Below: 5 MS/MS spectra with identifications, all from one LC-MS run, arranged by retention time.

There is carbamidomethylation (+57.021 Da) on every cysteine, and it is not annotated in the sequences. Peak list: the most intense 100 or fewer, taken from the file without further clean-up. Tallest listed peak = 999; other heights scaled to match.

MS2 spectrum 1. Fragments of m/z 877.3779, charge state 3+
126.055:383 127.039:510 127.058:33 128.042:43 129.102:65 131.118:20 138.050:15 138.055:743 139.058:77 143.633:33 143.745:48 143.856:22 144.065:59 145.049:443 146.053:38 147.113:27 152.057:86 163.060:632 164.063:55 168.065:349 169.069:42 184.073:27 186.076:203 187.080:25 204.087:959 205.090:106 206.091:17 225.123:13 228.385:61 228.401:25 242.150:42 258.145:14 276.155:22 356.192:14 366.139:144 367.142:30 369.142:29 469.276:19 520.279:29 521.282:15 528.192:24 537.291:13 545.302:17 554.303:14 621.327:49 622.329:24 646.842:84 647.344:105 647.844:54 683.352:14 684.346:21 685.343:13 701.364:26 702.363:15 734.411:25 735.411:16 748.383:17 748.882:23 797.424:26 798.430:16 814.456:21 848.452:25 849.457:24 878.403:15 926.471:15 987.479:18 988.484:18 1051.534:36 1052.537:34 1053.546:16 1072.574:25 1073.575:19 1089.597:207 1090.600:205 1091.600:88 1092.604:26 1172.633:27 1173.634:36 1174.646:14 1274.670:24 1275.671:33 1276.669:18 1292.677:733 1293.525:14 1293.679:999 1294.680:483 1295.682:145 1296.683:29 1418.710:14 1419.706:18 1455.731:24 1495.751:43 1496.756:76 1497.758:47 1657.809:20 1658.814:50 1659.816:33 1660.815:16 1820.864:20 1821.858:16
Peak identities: 147.113 -> y1, 276.155 -> y2, 520.279 -> y4, 621.327 -> y5, 734.411 -> y6, 848.452 -> y7, 242.150 -> b2, 356.192 -> b3, 469.276 -> b4, 701.364 -> b6, 814.456 -> b7, 129.102 -> y1-H2O, 258.145 -> y2-H2O, 225.123 -> b2-NH3, 683.352 -> b6-H2O, 797.424 -> b7-NH3, 926.471 -> b8-NH3, 138.055 -> HexNAc fragment, 144.065 -> HexNAc fragment, 168.065 -> HexNAc-2H2O, 186.076 -> HexNAc-H2O, 204.087 -> HexNAc, 366.139 -> HexHexNAc, 528.192 -> Hex2HexNAc, 545.302 -> Y0²⁺, 646.842 -> Y1²⁺, 748.383 -> Y2²⁺, 1089.597 -> Y0, 1292.677 -> Y1, 1495.751 -> Y2, 1657.809 -> Y3, 139.058 -> HexNAc fragment 13C, 169.069 -> HexNAc-2H2O 13C, 187.080 -> HexNAc-H2O 13C, 205.090 -> HexNAc 13C, 206.091 -> HexNAc 13C2, 367.142 -> HexHexNAc 13C, 521.282 -> y4 13C, 622.329 -> y5 13C, 647.344 -> Y1²⁺ 13C, 647.844 -> Y1²⁺ 13C2, 702.363 -> b6 13C, 735.411 -> y6 13C, 748.882 -> Y2²⁺ 13C, 798.430 -> b7-NH3 13C, 849.457 -> y7 13C, 1090.600 -> Y0 13C, 1091.600 -> Y0 13C2, 1092.604 -> Y0 13C3, 1293.679 -> Y1 13C, 1294.680 -> Y1 13C2, 1295.682 -> Y1 13C3, 1496.756 -> Y2 13C, 1497.758 -> Y2 13C2
Potential peptides: {"IQN(+1540.53)LTMIEK": "90%"}
Calculated monoisotopic mass: 2629.1185 Da; Error: -2.5 ppm

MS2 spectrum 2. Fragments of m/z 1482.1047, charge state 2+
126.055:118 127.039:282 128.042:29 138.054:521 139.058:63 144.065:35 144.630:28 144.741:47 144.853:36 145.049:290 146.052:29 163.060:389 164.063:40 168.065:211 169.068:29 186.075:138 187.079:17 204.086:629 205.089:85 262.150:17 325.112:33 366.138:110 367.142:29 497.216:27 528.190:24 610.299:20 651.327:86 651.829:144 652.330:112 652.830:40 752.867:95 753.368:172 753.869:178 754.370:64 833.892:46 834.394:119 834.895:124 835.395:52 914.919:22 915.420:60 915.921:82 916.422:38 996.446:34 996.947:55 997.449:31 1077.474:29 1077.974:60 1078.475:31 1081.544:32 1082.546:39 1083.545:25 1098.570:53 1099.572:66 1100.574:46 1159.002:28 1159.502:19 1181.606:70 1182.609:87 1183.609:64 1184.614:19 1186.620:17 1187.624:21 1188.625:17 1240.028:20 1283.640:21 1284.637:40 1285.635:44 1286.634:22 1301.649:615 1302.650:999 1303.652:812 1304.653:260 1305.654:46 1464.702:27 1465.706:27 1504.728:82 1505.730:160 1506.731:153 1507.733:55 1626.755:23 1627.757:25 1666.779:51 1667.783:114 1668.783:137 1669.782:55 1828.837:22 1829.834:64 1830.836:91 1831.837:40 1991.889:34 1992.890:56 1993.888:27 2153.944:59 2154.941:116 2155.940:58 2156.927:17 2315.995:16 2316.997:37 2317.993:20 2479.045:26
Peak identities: 262.150 -> y2, 497.216 -> b4, 610.299 -> b5, 138.054 -> HexNAc fragment, 144.065 -> HexNAc fragment, 168.065 -> HexNAc-2H2O, 186.075 -> HexNAc-H2O, 204.086 -> HexNAc, 366.138 -> HexHexNAc, 528.190 -> Hex2HexNAc, 651.327 -> Y1²⁺, 752.867 -> Y2²⁺, 833.892 -> Y3²⁺, 914.919 -> Y4²⁺, 1098.570 -> Y0, 1301.649 -> Y1, 1504.728 -> Y2, 1666.779 -> Y3, 1828.837 -> Y4, 139.058 -> HexNAc fragment 13C, 169.068 -> HexNAc-2H2O 13C, 187.079 -> HexNAc-H2O 13C, 205.089 -> HexNAc 13C, 367.142 -> HexHexNAc 13C, 753.368 -> Y2²⁺ 13C, 753.869 -> Y2²⁺ 13C2, 754.370 -> Y2²⁺ 13C3, 1099.572 -> Y0 13C, 1100.574 -> Y0 13C2
Potential peptides: {"DLMHLN(+1864.63)LSR": "90%"}
Calculated monoisotopic mass: 2962.1993 Da; Error: -1.5 ppm

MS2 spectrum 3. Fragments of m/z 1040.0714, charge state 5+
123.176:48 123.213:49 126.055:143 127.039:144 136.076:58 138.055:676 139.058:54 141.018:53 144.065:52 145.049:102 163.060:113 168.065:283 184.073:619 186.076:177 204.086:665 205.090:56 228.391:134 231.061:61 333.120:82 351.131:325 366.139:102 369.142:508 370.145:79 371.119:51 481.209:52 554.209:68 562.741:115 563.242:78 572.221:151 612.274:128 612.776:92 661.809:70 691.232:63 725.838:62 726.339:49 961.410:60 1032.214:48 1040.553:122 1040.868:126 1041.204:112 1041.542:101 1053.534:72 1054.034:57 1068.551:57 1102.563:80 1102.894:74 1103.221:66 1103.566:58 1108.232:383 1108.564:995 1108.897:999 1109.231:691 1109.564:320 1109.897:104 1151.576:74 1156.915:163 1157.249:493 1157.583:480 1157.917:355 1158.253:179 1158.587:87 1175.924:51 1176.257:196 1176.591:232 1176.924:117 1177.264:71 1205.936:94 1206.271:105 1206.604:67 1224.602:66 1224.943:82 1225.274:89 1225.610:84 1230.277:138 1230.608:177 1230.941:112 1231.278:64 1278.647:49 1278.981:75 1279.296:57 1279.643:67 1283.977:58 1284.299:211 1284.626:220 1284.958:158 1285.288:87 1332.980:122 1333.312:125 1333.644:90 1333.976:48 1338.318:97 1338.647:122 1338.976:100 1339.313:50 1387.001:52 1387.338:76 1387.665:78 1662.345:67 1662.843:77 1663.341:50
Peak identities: 231.061 -> b2, 961.410 -> b9, 481.209 -> b9²⁺, 562.741 -> b10²⁺, 612.274 -> b11²⁺, 661.809 -> b12²⁺, 725.838 -> b14²⁺, 371.119 -> b4-H2O, 138.055 -> HexNAc fragment, 144.065 -> HexNAc fragment, 168.065 -> HexNAc-2H2O, 186.076 -> HexNAc-H2O, 204.086 -> HexNAc, 366.139 -> HexHexNAc, 1108.232 -> Y1³⁺, 1156.915 -> Y1+Fuc³⁺, 1175.924 -> Y2³⁺, 1224.602 -> Y2+Fuc³⁺, 136.076 -> imm(Y), 139.058 -> HexNAc fragment 13C, 205.090 -> HexNAc 13C, 563.242 -> b10²⁺ 13C, 612.776 -> b11²⁺ 13C, 726.339 -> b14²⁺ 13C, 1108.564 -> Y1³⁺ 13C, 1108.897 -> Y1³⁺ 13C2, 1109.231 -> Y1³⁺ 13C3, 1157.249 -> Y1+Fuc³⁺ 13C, 1157.583 -> Y1+Fuc³⁺ 13C2, 1157.917 -> Y1+Fuc³⁺ 13C3, 1176.257 -> Y2³⁺ 13C, 1176.591 -> Y2³⁺ 13C2, 1176.924 -> Y2³⁺ 13C3, 1224.943 -> Y2+Fuc³⁺ 13C, 1225.274 -> Y2+Fuc³⁺ 13C2, 1225.610 -> Y2+Fuc³⁺ 13C3
Potential peptides: {"DDASIQHGHYVVAGVPARNSSTNTLLAVAR with an N-glycan of about 2077 Da, composition not settled": "90%"}

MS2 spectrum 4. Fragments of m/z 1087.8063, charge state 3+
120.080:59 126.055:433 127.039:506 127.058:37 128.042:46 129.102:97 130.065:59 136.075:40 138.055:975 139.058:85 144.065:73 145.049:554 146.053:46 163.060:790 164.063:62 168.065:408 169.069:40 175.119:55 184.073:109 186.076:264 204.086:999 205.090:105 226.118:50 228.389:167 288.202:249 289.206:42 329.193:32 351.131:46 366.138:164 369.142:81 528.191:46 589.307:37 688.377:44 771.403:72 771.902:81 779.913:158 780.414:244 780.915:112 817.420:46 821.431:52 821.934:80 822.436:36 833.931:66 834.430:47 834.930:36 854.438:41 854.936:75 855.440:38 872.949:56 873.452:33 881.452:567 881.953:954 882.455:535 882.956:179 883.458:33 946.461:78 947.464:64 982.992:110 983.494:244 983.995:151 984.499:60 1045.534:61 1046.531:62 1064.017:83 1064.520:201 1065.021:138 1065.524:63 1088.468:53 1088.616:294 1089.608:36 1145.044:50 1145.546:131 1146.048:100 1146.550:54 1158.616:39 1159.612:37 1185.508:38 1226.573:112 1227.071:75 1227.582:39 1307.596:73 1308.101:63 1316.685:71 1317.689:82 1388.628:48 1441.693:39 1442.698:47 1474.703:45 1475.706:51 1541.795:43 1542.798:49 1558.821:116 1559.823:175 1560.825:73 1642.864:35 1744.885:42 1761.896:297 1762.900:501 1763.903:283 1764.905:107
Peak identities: 175.119 -> y1, 288.202 -> y2, 589.307 -> y4, 688.377 -> y5, 817.420 -> y6, 946.461 -> y7, 1045.534 -> y8, 1158.616 -> y9, 1316.685 -> y11, 226.118 -> b2-NH3, 138.055 -> HexNAc fragment, 144.065 -> HexNAc fragment, 168.065 -> HexNAc-2H2O, 186.076 -> HexNAc-H2O, 204.086 -> HexNAc, 366.138 -> HexHexNAc, 528.191 -> Hex2HexNAc, 779.913 -> Y0²⁺, 881.452 -> Y1²⁺, 982.992 -> Y2²⁺, 1064.017 -> Y3²⁺, 1145.044 -> Y4²⁺, 1558.821 -> Y0, 1761.896 -> Y1, 139.058 -> HexNAc fragment 13C, 169.069 -> HexNAc-2H2O 13C, 205.090 -> HexNAc 13C, 289.206 -> y2 13C, 780.414 -> Y0²⁺ 13C, 780.915 -> Y0²⁺ 13C2, 881.953 -> Y1²⁺ 13C, 882.455 -> Y1²⁺ 13C2, 882.956 -> Y1²⁺ 13C3, 947.464 -> y7 13C, 983.494 -> Y2²⁺ 13C, 983.995 -> Y2²⁺ 13C2, 984.499 -> Y2²⁺ 13C3, 1046.531 -> y8 13C, 1064.520 -> Y3²⁺ 13C, 1065.021 -> Y3²⁺ 13C2, 1065.524 -> Y3²⁺ 13C3, 1145.546 -> Y4²⁺ 13C, 1146.048 -> Y4²⁺ 13C2, 1146.550 -> Y4²⁺ 13C3, 1159.612 -> y9 13C, 1317.689 -> y11 13C, 1559.823 -> Y0 13C, 1560.825 -> Y0 13C2, 1762.900 -> Y1 13C, 1763.903 -> Y1 13C2, 1764.905 -> Y1 13C3
Potential peptides: {"KN(+1702.58)GTLVEEVWDLR": "90%"}
Calculated monoisotopic mass: 3260.3964 Da; Error: +0.2 ppm; Taxon: Spodoptera frugiperda

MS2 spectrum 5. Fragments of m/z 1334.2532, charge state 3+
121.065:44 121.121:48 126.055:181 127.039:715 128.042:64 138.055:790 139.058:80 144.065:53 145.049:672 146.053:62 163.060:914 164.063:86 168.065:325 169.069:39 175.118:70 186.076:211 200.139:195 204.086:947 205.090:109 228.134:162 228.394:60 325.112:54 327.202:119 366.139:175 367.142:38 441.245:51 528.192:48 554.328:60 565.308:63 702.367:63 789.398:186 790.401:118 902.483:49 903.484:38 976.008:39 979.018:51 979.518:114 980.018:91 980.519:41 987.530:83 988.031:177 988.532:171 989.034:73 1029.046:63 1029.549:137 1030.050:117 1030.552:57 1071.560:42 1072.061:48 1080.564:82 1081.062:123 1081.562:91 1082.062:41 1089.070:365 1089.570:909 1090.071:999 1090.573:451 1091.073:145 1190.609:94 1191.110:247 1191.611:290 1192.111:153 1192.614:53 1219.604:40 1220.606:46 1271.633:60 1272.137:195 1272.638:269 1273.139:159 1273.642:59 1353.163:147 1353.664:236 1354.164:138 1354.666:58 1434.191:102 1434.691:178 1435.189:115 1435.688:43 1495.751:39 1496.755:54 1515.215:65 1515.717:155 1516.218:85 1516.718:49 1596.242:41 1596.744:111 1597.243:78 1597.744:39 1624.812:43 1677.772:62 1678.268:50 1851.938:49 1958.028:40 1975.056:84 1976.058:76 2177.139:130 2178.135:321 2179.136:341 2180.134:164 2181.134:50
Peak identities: 175.118 -> y1, 565.308 -> y4, 702.367 -> y5, 789.398 -> y6, 902.483 -> y7, 228.134 -> b2, 327.202 -> b3, 441.245 -> b4, 554.328 -> b5, 200.139 -> a2, 138.055 -> HexNAc fragment, 144.065 -> HexNAc fragment, 168.065 -> HexNAc-2H2O, 186.076 -> HexNAc-H2O, 204.086 -> HexNAc, 366.139 -> HexHexNAc, 528.192 -> Hex2HexNAc, 987.530 -> Y0²⁺, 1089.070 -> Y1²⁺, 1190.609 -> Y2²⁺, 1271.633 -> Y3²⁺, 2177.139 -> Y1, 139.058 -> HexNAc fragment 13C, 169.069 -> HexNAc-2H2O 13C, 205.090 -> HexNAc 13C, 367.142 -> HexHexNAc 13C, 790.401 -> y6 13C, 903.484 -> y7 13C, 988.031 -> Y0²⁺ 13C, 988.532 -> Y0²⁺ 13C2, 989.034 -> Y0²⁺ 13C3, 1089.570 -> Y1²⁺ 13C, 1090.071 -> Y1²⁺ 13C2, 1090.573 -> Y1²⁺ 13C3, 1191.110 -> Y2²⁺ 13C, 1191.611 -> Y2²⁺ 13C2, 1192.111 -> Y2²⁺ 13C3, 2178.135 -> Y1 13C, 2179.136 -> Y1 13C2, 2180.134 -> Y1 13C3
Potential peptides: {"NLVNLQYLN(+2026.69)ISHNYIR": "90%"}
Calculated monoisotopic mass: 3999.7353 Da; Error: +0.6 ppm

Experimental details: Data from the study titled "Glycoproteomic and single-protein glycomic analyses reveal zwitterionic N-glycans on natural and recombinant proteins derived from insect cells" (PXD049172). Organisms in this study: Spodoptera frugiperda and Trichoplusia ni. Protein cleavage by trypsin. Acquisition instrument: Orbitrap Exploris 480.